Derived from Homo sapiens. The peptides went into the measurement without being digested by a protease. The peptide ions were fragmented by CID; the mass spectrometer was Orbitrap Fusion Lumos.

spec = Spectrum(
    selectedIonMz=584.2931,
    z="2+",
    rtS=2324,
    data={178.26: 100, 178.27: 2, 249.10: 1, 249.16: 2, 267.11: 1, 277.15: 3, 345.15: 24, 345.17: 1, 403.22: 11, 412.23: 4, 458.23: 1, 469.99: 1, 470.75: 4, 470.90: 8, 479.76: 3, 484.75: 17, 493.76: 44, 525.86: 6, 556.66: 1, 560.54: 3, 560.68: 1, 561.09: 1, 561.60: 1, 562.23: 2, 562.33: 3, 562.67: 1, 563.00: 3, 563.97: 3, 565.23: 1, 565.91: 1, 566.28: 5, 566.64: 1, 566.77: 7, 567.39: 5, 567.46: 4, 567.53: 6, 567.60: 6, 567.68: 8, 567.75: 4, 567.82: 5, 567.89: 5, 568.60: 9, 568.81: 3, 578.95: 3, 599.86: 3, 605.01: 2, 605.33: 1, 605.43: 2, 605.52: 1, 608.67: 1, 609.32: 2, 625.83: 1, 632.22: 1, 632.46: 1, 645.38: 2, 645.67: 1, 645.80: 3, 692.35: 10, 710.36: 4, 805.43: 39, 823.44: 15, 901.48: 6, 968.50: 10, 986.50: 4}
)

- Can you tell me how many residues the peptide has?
  9 residues in total.

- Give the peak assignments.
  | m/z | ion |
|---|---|
| 249.10 | b2-H2O |
| 249.16 | internal LY-CO |
| 267.11 | b2 |
| 277.15 | internal LY |
| 345.15 | y2 |
| 403.22 | b7-H2O 2+ |
| 412.23 | b7 2+ |
| 458.23 | y3 |
| 484.75 | b8-H2O 2+ |
| 493.76 | b8 2+ |
| 692.35 | b6-H2O |
| 710.36 | b6 |
| 805.43 | b7-H2O |
| 823.44 | b7 |
| 901.48 | y7 |
| 968.50 | b8-H2O |
| 986.50 | b8 |

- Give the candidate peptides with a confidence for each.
  EHSRSILYY
Conf.: secure